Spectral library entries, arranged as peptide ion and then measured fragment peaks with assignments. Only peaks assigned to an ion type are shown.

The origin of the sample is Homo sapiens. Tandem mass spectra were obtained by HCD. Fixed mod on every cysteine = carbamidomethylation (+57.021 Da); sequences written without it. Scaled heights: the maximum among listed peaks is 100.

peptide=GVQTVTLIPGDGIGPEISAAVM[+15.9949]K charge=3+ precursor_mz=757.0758
  729.366;100 y15++
  1018.520;67 y10+
  129.102;48 a2+
  622.320;46 y6+
  961.500;44 y9+
  327.130;38 PGDG internal
  467.257;38 b5-H2O+
  697.371;36 y15-CH4SO++
  440.212;33 PGDGI internal
  681.386;31 b7-H2O+
  954.517;31 y10-CH4SO+
  215.138;29 TL internal
  368.191;28 b4-H2O+
  147.112;28 y1+
  270.106;23 PGD internal
  735.400;22 y7+
  201.123;22 TV internal
  481.253;21 y9++
  464.251;21 y4+
  1457.710;20 y15+
  393.214;19 y3+
  294.145;19 y2+
  794.479;16 b8-H2O+
  284.122;11 GPE internal
  864.447;11 y8+
  243.133;11 EI internal
  130.085;10 y1-NH3+
  386.201;9 b4+
  812.486;9 b8+
  155.081;8 PG internal
  785.910;8 y16++
  604.316;7 y6-H2O+
Match confidence: very strong

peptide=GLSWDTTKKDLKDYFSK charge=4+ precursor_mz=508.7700
  129.104;100 y1-H2O+
  450.749;91 y7++
  787.406;82 y6+
  201.125;82 LS internal
  659.309;72 y5+
  394.207;41 y6++
  120.082;30 imm F
  499.750;28 y8-NH3++
  147.114;28 y1+
  234.147;28 y2+
  544.280;24 y4+
  136.077;21 imm Y
  385.693;18 y6-NH3++
  229.120;18 DL internal
  130.087;16 y1-NH3+
  216.135;12 y2-H2O+
  381.216;10 y3+
  173.130;5 LS-CO internal
  258.147;5 b3+
  770.383;4 y6-NH3+
Match confidence: very strong